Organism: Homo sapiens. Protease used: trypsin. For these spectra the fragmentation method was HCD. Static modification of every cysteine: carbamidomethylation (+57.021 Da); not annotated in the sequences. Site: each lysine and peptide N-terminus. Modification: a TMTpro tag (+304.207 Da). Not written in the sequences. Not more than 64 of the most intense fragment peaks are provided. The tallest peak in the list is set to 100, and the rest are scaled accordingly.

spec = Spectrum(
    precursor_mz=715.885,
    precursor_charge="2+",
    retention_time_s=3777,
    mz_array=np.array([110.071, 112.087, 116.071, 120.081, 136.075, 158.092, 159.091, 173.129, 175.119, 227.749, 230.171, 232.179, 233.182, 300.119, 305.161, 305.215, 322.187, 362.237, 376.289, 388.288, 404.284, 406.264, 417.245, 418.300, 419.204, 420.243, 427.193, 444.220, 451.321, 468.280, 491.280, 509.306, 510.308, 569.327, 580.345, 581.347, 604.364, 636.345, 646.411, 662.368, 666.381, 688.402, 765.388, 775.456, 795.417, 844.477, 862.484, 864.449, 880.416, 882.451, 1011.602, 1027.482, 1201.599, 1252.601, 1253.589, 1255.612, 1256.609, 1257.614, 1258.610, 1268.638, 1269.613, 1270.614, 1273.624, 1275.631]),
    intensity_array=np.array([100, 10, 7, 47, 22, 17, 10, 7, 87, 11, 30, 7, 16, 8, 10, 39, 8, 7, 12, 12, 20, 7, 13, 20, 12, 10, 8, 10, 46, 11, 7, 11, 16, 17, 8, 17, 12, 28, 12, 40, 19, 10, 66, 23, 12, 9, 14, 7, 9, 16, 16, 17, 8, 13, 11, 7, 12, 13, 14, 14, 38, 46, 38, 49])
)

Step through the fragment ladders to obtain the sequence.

The precursor is at m/z 715.885, its charge is 2+, and its neutral mass is 1429.755 Da.

The y series is read from the C-terminus and starts from water plus a proton (19.018):
y1 175.119: +156.101 = R
y2 322.187: +147.068 = F
y? 636.345: +314.158 = a gap (residues unknown)
y? 765.388: +129.043 = E
y? 880.416: +115.028 = D
y? 1027.482: +147.066 = F
Delta mass, final y ion to intact peptide (MH+): 403.28 = V with the terminal +304.21

b ladder (N-terminus first), start = proton (1.007):
b1 404.284: +403.277 = V with the terminal +304.21
b3 666.381: +262.097 = possibly D + F, or M + M (order not shown)
b4 795.417: +129.036 = E
b5 882.451: +87.034 = S

Given the precursor mass, the b ion at 882.451 and the y ion at 322.187 break bonds that are 227.13 apart: possibly A + R, or L/I + N, or Q + V (order not shown)

These steps get as far as VFDES(227.13 Da)FR, leaving the gaps open.

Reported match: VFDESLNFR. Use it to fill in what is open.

Gap 227.13 -> LN (227.127)
Its calculated mass is 1429.753 Da, and the precursor gives 1429.755.

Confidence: confident, 99%
Marked peaks: 112.087 Imm-R-NH3; 120.081 Imm-F; 158.092 y1-NH3+; 175.119 y1+; 305.161 y2-NH3+; 305.215 cleaved tag; 322.187 y2+; 376.289 a1+; 404.284 b1+; 419.204 y3-NH3+; 636.345 y5+; 666.381 b3+; 765.388 y6+; 795.417 b4+; 864.449 b5-H2O+; 880.416 y7+; 882.451 b5+; 1027.482 y8+